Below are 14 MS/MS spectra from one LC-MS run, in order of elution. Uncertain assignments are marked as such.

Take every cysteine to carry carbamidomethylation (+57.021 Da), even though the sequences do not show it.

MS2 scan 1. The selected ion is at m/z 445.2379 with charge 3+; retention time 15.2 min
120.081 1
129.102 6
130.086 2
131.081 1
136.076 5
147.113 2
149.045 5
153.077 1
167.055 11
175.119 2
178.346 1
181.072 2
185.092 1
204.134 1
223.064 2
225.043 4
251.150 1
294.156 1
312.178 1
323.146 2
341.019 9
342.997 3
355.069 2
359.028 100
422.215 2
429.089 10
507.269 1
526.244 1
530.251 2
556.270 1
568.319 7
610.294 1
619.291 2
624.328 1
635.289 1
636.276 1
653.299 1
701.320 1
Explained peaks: 147.113 (y1+), 568.319 (y6+), 181.072 (b1+), 294.156 (b2+), 653.299 (b6+), 129.102 (y1-H2O+), 130.086 (y1-NH3+), 635.289 (b6-H2O+), 636.276 (b6-NH3+), 153.077 (a1+)
Putative peptide: (+43.01)-HITGSNIGGHAVK (confidence 35%)

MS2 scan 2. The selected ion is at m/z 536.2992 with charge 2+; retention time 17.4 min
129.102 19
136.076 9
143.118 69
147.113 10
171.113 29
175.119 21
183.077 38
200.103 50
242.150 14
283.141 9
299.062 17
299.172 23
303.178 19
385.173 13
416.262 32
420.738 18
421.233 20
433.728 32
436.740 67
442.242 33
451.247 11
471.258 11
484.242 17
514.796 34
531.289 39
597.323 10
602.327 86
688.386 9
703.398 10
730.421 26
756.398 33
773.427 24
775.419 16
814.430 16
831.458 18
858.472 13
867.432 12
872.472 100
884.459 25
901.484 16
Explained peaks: 175.119 (y1+), 303.178 (y2+), 416.262 (y3+), 531.289 (y4+), 602.327 (y5+), 773.427 (y6+), 901.484 (y7+), 451.247 (y7++), 171.113 (b2+), 299.172 (b3+), 756.398 (y6-NH3+), 884.459 (y7-NH3+), 442.242 (y7-H2O++), 143.118 (a2+), 242.150 (IQ internal), 471.258 (K(+43.01)ADI internal)
Putative peptide: GIQK(+43.01)ADIQR (confidence 90%)
Molecular formula: C44H78N16O15; Theoretical neutral mass: 1070.5833 Da; Explained intensity: 45%; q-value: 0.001

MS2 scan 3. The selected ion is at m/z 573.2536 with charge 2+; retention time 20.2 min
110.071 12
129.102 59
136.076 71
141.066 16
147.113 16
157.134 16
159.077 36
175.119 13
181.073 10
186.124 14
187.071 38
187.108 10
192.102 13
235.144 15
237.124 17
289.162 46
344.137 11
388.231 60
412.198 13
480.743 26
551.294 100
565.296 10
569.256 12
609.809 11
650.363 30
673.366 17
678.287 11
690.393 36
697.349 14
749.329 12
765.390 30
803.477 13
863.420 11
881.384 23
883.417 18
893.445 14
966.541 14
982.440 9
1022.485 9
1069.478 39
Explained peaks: 147.113 (y1+), 881.384 (y8+), 982.440 (y9+), 129.102 (y1-H2O+), 237.124 (a2+), 136.076 (Y immonium)
Putative peptide: YTGSLDCAMK (confidence 70%)

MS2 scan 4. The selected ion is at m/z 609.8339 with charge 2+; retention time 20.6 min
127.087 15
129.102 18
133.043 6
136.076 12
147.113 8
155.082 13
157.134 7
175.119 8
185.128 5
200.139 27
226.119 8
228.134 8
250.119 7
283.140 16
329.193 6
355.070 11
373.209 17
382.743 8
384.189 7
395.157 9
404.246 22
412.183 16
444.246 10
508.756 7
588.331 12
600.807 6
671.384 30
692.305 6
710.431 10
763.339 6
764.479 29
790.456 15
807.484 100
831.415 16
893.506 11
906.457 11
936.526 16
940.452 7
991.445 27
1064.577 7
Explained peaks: 175.119 (y1+), 329.193 (y3+), 710.431 (y6+), 807.484 (y7+), 404.246 (y7++), 936.526 (y8+), 1064.577 (y9+), 155.082 (b2+), 283.140 (b3+), 412.183 (b4+), 790.456 (y7-NH3+), 395.157 (b4-NH3+), 127.087 (a2+), 384.189 (a4+), 226.119 (PQ internal)
Putative peptide: GPQEPPK(+43.01)LGPR (confidence 85%)
Molecular formula: C53H87N17O16; Theoretical neutral mass: 1217.6517 Da; Explained intensity: 46%; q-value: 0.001

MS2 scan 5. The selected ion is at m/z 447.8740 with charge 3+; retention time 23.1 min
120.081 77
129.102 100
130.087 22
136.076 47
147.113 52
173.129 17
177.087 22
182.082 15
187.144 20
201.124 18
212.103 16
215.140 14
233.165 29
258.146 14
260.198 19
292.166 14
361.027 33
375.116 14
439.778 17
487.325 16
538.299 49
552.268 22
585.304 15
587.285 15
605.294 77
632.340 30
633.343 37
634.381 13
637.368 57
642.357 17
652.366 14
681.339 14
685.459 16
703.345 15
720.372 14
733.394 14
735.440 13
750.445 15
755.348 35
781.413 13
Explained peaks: 755.348 (y6+), 201.124 (b2+), 258.146 (b3+), 173.129 (a2+), 136.076 (Y immonium)
Putative peptide: LSGDDVGELHYH (confidence 30%)

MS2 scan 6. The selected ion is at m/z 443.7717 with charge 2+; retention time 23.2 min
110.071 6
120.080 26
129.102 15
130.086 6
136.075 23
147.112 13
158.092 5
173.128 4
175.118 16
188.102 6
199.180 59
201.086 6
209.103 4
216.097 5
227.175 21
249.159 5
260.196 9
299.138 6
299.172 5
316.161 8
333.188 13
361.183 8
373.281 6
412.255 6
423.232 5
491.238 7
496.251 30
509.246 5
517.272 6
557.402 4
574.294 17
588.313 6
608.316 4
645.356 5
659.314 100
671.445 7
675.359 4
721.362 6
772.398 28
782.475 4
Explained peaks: 147.112 (y1+), 260.196 (y2+), 373.281 (y3+), 557.402 (y5+), 671.445 (y6+), 216.097 (b2+), 129.102 (y1-H2O+), 130.086 (y1-NH3+), 496.251 (b5-H2O+), 188.102 (a2+)
Putative peptide: NTNALILK (confidence 99%)
Molecular formula: C39H71N11O12; Theoretical neutral mass: 885.5284 Da; Explained intensity: 19%; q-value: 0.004

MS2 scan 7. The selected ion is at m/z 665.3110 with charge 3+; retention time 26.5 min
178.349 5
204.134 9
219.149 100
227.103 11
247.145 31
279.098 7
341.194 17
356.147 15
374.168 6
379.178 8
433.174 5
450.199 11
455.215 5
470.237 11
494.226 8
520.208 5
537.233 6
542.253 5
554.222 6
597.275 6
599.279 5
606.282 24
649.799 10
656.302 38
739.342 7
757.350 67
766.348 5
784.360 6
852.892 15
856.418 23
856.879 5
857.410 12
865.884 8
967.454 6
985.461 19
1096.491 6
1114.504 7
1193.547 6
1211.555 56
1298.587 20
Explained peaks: 204.134 (y2+), 341.194 (y3+), 470.237 (y4+), 599.279 (y5+), 656.302 (y6+), 757.350 (y7+), 379.178 (y7++), 856.418 (y8+), 985.461 (y9+), 1114.504 (y10+), 1211.555 (y11+), 606.282 (y11++), 1298.587 (y12+), 649.799 (y12++), 852.892 (y15++), 739.342 (y7-H2O+), 967.454 (y9-H2O+), 1096.491 (y10-H2O+), 1193.547 (y11-H2O+), 597.275 (y11-H2O++), 766.348 (b6-NH3+), 227.103 (PE internal), 279.098 (YD internal), 356.147 (PEE internal), 455.215 (PEEV internal), 494.226 (YDKS internal)
Putative peptide: (+43.01)-FVYDKSPEEVTGEEHGK (confidence 70%) or FVYDK(+43.01)SPEEVTGEEHGK (confidence 15%)
The peaks do not settle the modification site.

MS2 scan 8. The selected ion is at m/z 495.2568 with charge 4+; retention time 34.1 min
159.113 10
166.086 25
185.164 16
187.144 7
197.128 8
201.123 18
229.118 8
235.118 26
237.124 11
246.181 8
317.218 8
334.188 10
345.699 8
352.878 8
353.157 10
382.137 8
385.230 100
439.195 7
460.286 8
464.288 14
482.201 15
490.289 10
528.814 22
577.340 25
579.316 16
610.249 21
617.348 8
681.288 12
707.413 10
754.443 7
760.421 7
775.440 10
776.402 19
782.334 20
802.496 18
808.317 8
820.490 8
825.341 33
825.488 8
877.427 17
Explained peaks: 246.181 (y2+), 317.218 (y3+), 159.113 (y3++), 464.288 (y4+), 579.316 (y5+), 707.413 (y6+), 820.490 (y7+), 460.286 (y8++), 528.814 (y9++), 352.878 (y9+++), 577.340 (y10++), 385.230 (y10+++), 353.157 (b3+), 482.201 (b4+), 825.341 (b7+), 345.699 (y6-NH3++), 201.123 (ID-CO internal), 229.118 (ID internal), 235.118 (PH internal), 334.188 (PHV internal)
Putative peptide: (+43.01)-TAHEIDDPHVIKDFAVK (confidence 85%)
Molecular formula: C88H136N24O28; Theoretical neutral mass: 1976.9956 Da; Explained intensity: 59%; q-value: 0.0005

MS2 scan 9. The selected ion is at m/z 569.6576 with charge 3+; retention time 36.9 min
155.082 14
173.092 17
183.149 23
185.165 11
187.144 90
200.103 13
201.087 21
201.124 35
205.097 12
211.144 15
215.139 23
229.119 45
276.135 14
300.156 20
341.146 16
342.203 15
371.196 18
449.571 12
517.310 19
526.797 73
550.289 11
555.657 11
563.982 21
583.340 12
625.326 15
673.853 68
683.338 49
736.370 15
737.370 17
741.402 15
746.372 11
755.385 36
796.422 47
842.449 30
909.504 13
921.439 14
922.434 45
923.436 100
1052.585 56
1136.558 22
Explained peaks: 517.310 (y5+), 741.402 (y7+), 842.449 (y8+), 1052.585 (y10+), 526.797 (y10++), 583.340 (y11++), 341.146 (b3-NH3+), 563.982 (precursor-NH3+++), 300.156 (ADL internal), 371.196 (ADLA internal)
Putative peptide: K(+43.01)ADLAIPITSHASLAR (confidence 35%)

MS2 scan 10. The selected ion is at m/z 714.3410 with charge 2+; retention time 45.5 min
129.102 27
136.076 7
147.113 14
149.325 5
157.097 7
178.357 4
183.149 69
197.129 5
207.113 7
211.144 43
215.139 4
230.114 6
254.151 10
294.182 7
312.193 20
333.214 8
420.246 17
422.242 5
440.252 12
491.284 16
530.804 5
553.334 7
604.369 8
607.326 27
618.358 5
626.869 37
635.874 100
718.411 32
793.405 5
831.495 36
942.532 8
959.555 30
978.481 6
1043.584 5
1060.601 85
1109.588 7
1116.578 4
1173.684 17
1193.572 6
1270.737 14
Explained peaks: 607.326 (y5+), 793.405 (y6+), 978.481 (y8+), 1193.572 (y11+), 207.113 (a2+), 136.076 (Y immonium)
Putative peptide: AYGSAGQWGLFDR (confidence 65%)

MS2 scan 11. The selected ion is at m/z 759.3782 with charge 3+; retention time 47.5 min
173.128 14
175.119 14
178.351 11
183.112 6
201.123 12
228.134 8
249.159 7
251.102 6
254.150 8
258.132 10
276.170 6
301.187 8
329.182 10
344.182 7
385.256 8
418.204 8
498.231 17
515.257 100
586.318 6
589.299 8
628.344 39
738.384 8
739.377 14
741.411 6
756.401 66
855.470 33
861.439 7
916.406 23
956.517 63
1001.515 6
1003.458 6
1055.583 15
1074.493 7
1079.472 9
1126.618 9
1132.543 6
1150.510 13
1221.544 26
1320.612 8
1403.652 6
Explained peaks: 175.119 (y1+), 418.204 (y4+), 515.257 (y5+), 258.132 (y5++), 628.344 (y6+), 756.401 (y7+), 855.470 (y8+), 956.517 (y9+), 1055.583 (y10+), 1126.618 (y11+), 276.170 (b2+), 916.406 (b8+), 1079.472 (b9+), 1150.510 (b10+), 1221.544 (b11+), 1320.612 (b12+), 498.231 (y5-NH3+), 738.384 (y7-H2O+), 739.377 (y7-NH3+), 1403.652 (b13-H2O+), 173.128 (VT-CO internal), 183.112 (VT-H2O internal), 201.123 (VT internal), 228.134 (VQ internal), 329.182 (TVQ internal)
Putative peptide: FKEEDGID(-18.01)YAAVTVQLPGGER (confidence 60%) or FKEED(-18.01)GIDYAAVTVQLPGGER (confidence 20%)
The peaks do not settle the modification site.

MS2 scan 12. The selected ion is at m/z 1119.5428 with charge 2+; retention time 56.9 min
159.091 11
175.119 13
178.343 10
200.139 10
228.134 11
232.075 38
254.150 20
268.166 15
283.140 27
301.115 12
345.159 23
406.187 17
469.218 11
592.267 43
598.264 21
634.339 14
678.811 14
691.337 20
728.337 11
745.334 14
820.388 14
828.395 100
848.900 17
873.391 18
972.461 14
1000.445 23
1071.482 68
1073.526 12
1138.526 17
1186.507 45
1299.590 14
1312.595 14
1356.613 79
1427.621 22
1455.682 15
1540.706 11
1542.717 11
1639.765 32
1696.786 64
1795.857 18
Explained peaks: 634.339 (y5+), 1138.526 (y9+), 1312.595 (y11+), 1427.621 (y12+), 1540.706 (y13+), 159.091 (W immonium)
Putative peptide: LTESPGLIN(+0.98)SSPYEDGWMIK (confidence 80%)

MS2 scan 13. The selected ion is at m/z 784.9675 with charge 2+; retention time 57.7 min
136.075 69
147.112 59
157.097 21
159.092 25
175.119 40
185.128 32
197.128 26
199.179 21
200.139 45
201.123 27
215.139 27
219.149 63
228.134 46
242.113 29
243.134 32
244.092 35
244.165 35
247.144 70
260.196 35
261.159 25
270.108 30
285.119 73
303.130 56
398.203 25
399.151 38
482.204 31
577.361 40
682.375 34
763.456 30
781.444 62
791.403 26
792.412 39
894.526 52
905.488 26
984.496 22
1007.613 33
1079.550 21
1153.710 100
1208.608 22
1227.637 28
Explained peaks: 147.112 (y1+), 260.196 (y2+), 1153.710 (y10+), 577.361 (y10++), 303.130 (b3+), 984.496 (b9+), 285.119 (b3-H2O+), 398.203 (b4-H2O+), 682.375 (PDKDIL internal)
Putative peptide: (+43.01)-TGTIPDKDILVLIK (confidence 35%)

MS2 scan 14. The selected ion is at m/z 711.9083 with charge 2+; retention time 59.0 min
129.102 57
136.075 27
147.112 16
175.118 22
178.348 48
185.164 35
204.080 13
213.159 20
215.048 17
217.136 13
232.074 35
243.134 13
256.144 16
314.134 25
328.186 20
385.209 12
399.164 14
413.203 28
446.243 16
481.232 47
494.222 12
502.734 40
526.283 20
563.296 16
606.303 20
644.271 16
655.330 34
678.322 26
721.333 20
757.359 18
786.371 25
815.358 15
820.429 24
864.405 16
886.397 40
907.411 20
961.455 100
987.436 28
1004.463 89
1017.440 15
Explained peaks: none made
Putative peptide: none found

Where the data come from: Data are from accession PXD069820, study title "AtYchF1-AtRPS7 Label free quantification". Taxonomy: Arabidopsis thaliana. Sample conditions: material: whole seedlings; time: 11 days old. Proteins were proteolysed with trypsin. Data were collected with HCD fragmentation on Orbitrap Fusion Lumos.